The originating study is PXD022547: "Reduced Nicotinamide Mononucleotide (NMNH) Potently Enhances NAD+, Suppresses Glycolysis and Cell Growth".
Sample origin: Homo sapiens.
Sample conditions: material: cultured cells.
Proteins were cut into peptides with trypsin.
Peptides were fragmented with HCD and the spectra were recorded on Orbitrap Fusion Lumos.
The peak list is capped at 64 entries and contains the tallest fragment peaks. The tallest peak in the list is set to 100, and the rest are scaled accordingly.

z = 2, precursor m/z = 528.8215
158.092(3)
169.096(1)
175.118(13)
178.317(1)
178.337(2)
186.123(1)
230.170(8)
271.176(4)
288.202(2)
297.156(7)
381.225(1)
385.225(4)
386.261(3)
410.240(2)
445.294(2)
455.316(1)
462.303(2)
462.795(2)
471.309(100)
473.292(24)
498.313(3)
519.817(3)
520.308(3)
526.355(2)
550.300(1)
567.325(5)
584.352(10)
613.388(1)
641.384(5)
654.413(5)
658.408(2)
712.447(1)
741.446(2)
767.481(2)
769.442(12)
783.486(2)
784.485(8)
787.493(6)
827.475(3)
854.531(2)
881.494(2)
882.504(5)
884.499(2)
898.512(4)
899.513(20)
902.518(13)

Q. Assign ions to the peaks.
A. y6^2+ at 471.309, b2 at 473.292, y1 at 175.118, b5 at 769.442, y5 at 584.352, whole tag at 230.170, PAQ internal at 297.156, b4 at 641.384, K[TMT6plex]PAQ internal at 654.413, y5-NH3 at 567.325, y2-NH3 at 271.176, b5^2+ at 385.225, precursor-NH3^2+ at 520.308, y1-NH3 at 158.092, precursor-H2O^2+ at 519.817, K[TMT6plex]PA internal at 526.355, a5 at 741.446, y2 at 288.202, y6-NH3^2+ at 462.795, PAQI internal at 410.240, a2 at 445.294, PA internal at 169.096, a4 at 613.388, K[TMT6plex]P internal at 455.316

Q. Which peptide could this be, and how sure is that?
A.
- DK[TMT6plex]PAQIR [95%]

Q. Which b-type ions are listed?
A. b2, b4 and b5.

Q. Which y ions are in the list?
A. y1, y2, y5 and y6.

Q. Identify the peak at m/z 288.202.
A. m/z 288.202: y2, the last 2 residues (IR), charge 1+.

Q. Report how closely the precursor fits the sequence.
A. Compared with the calculated m/z (528.8218), the error amounts to -0.6 ppm.